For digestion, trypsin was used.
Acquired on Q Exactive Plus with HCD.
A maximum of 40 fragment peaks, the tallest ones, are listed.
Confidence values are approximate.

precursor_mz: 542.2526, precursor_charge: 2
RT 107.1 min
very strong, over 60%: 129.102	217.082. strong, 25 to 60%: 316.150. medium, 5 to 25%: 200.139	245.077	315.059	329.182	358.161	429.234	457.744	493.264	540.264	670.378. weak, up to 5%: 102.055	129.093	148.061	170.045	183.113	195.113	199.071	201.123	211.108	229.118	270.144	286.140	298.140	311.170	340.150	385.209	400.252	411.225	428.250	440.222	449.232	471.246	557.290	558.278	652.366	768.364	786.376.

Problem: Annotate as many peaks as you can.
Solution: {"imm E": 102.06, "y1": 148.06, "b2-NH3": 183.11, "b2": 200.14, "internal EV-CO": 201.12, "internal EV-H2O": 211.11, "y2-H3PO4": 217.08, "internal EV": 229.12, "b5-H2O²⁺": 270.14, "b3-H2O": 311.17, "y2": 315.06, "y3-H3PO4": 316.15, "b3": 329.18, "internal EVE-H2O": 340.15, "internal EVE": 358.16, "b4-NH3": 411.23, "b4": 428.25, "y4-H3PO4": 429.23, "y8-H3PO4²⁺": 457.74, "internal EVEL": 471.25, "p-H3PO4²⁺": 493.26, "b5-NH3": 540.26, "b5": 557.29, "y5-H3PO4": 558.28, "b6-H2O": 652.37, "b6": 670.38}

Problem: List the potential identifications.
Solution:
1. AKEVELVS[Phospho]E - 99%

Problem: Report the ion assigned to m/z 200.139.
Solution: At m/z 200.139 the ion is b2, which denotes the first 2 residues (AK), charge 1+.

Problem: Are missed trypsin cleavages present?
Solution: Yes; the enzyme missed 1, after K2.

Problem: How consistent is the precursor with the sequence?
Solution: The theoretical value, m/z 542.2521, yields a relative error of +0.9 ppm.